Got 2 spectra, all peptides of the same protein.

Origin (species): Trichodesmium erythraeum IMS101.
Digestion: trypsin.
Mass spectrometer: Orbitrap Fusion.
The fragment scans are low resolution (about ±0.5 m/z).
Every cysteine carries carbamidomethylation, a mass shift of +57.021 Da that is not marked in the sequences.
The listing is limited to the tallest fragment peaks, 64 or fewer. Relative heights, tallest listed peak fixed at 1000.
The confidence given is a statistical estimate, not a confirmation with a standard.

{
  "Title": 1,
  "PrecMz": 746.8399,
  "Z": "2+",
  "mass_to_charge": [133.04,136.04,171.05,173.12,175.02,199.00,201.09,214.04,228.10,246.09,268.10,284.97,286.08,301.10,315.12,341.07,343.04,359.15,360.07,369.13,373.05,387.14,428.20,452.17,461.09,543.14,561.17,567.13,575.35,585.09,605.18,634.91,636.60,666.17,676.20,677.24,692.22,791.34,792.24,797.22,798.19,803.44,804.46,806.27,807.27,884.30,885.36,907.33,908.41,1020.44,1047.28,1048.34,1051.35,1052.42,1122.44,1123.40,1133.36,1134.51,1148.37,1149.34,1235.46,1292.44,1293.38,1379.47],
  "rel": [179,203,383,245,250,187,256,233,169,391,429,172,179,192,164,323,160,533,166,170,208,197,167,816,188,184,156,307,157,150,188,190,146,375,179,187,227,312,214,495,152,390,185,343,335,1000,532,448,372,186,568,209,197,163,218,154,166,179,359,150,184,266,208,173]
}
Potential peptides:
1. LSGSTYSMVDYNR | very high, 99%
Annotated peaks: imm. Y (136.04), a2 (173.12), y1 (175.02), b2 (201.09), b5-H2O (428.20), y3 (452.17), y4 (567.13), y5 (666.17), y6 (797.22), y6+i (798.19), y7 (884.30), y7+i (885.36), y8 (1047.28), y8+i (1048.34), y9 (1148.37), y9+i (1149.34), y10 (1235.46), y11 (1292.44), y11+i (1293.38), y12 (1379.47)

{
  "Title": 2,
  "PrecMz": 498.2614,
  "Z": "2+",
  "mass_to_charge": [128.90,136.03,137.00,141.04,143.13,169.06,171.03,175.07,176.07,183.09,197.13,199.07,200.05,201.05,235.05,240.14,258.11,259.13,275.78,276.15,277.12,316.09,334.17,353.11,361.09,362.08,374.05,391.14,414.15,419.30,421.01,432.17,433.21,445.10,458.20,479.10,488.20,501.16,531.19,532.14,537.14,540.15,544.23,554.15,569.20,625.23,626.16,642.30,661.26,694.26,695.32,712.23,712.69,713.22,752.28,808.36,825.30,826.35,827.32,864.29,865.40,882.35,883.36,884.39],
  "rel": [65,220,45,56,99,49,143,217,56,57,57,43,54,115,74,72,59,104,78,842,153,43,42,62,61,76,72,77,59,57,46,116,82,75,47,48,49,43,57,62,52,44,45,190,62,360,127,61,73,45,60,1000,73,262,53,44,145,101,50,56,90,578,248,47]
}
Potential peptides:
1. LGLSAYDTR | very high, 99%
Annotated peaks: imm. Y (136.03), a2 (143.13), b2 (171.03), y1 (175.07), y2-H2O (258.11), y2-NH3 (259.13), y2 (276.15), b4-H2O (353.11), y3-NH3 (374.05), y3 (391.14), a5 (414.15), y4-NH3 (537.14), y4 (554.15), y5 (625.23), y5+i (626.16), y6-H2O (694.26), y6-NH3 (695.32), y6 (712.23), y7-NH3 (808.36), y7 (825.30), y8-H2O (864.29), y8-NH3 (865.40), y8 (882.35), y8+i (883.36)

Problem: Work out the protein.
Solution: Aspartyl/glutamyl-tRNA(Asn/Gln) amidotransferase subunit B (gatB, Q10XY9).

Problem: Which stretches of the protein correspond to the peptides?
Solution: LSGSTYSMVDYNR (151-163), LGLSAYDTR (327-335).

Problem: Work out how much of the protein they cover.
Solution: Covered: 22 of 494 residues = 4%.